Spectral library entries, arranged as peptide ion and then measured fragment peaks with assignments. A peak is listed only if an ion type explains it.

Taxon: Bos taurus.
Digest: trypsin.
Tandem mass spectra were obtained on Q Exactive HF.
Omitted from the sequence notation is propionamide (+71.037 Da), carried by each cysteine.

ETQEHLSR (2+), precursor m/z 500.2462
(84.045, 12) (immonium E-H2O)
(86.097, 13) (immonium L/I)
(101.071, 36) (immonium Q)
(102.055, 11) (a1)
(110.071, 22) (immonium H)
(112.087, 8) (immonium R-NH3)
(158.093, 9) (y1-NH3)
(175.119, 32) (y1)
(203.103, 9) (a2)
(213.087, 16) (b2-H2O)
(230.115, 10) (internal TQ)
(256.650, 20) (y4^2)
(258.110, 6) (internal QE)
(262.152, 35) (y2)
(341.143, 8) (b3-H2O)
(375.236, 44) (y3)
(376.197, 16) (y6-H2O^2)
(376.689, 33) (y6-NH3^2)
(385.204, 6) (y6^2)
(435.726, 22) (y7^2)
(491.240, 100) (p-H2O^2)
(512.293, 49) (y4)
(607.252, 11) (b5-H2O)
(623.317, 7) (y5-H2O)
(641.334, 39) (y5)
(769.391, 16) (y6)
Estimated confidence: very high, 99%

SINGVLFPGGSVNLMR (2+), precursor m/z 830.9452
(120.081, 3) (immonium F)
(172.072, 4) (internal NG)
(173.128, 8) (a2)
(175.120, 5) (y1)
(185.165, 3) (internal VL-CO)
(201.123, 8) (b2)
(213.161, 2) (internal VL)
(270.182, 3) (internal GVL)
(271.140, 15) (internal NGV)
(315.165, 2) (b3)
(354.178, 7) (b4-H2O)
(372.185, 9) (b4)
(384.226, 4) (internal INGV)
(443.262, 7) (a5)
(453.243, 16) (b5-H2O)
(454.235, 6) (b5-NH3)
(465.746, 3) (y9^2)
(471.257, 4) (b5)
(566.328, 5) (b6-H2O)
(567.320, 2) (b6-NH3)
(584.340, 2) (b6)
(713.398, 2) (b7-H2O)
(822.425, 3) (p-NH3^2)
(833.430, 5) (y8)
(913.447, 3) (y9-NH3)
(930.480, 100) (y9)
(1077.548, 39) (y10)
(1190.634, 37) (y11)
(1289.699, 2) (y12)
(1355.713, 2) (b14)
Estimated confidence: very high, 99%

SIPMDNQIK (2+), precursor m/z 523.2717
(84.045, 1) (immonium Q-NH3)
(84.081, 4) (immonium K-NH3)
(86.097, 21) (immonium L/I)
(87.056, 2) (immonium N)
(101.071, 2) (immonium Q)
(129.102, 8) (y1-H2O)
(130.087, 4) (y1-NH3)
(147.113, 12) (y1)
(173.128, 75) (a2)
(201.105, 15) (internal PM-CO)
(201.124, 12) (b2)
(229.100, 9) (internal PM)
(243.111, 1) (internal NQ)
(260.198, 2) (y2)
(344.128, 4) (internal PMD)
(358.134, 3) (internal DNQ)
(414.699, 3) (y7-NH3^2)
(423.213, 100) (y7^2)
(458.170, 1) (internal PMDN)
(489.179, 1) (internal MDNQ)
(502.299, 7) (y4)
(586.226, 8) (internal PMDNQ)
(600.294, 1) (y5-NH3)
(617.325, 25) (y5)
(699.310, 5) (internal PMDNQI)
(748.365, 26) (y6)
(828.399, 2) (y7-NH3)
(845.417, 26) (y7)
Estimated confidence: very high, 99%

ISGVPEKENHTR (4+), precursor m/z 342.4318
(102.055, 7) (immonium E)
(110.071, 15) (immonium H)
(173.129, 6) (a2)
(175.119, 21) (y1)
(183.113, 4) (b2-H2O)
(207.114, 6) (y3^2)
(240.133, 7) (b3-H2O)
(244.129, 8) (internal SGV)
(276.166, 9) (y2)
(337.505, 41) (y8^3)
(355.196, 6) (internal PEK)
(384.192, 4) (y6-NH3^2)
(392.706, 21) (y6^2)
(413.223, 5) (y3)
(448.224, 10) (y7-H2O^2)
(457.228, 13) (y7^2)
(496.750, 9) (y8-H2O^2)
(497.244, 14) (y8-NH3^2)
(505.754, 100) (y8^2)
(527.262, 11) (y4)
(656.307, 19) (y5)
(784.408, 24) (y6)
(913.446, 12) (y7)
Estimated confidence: very high, 99%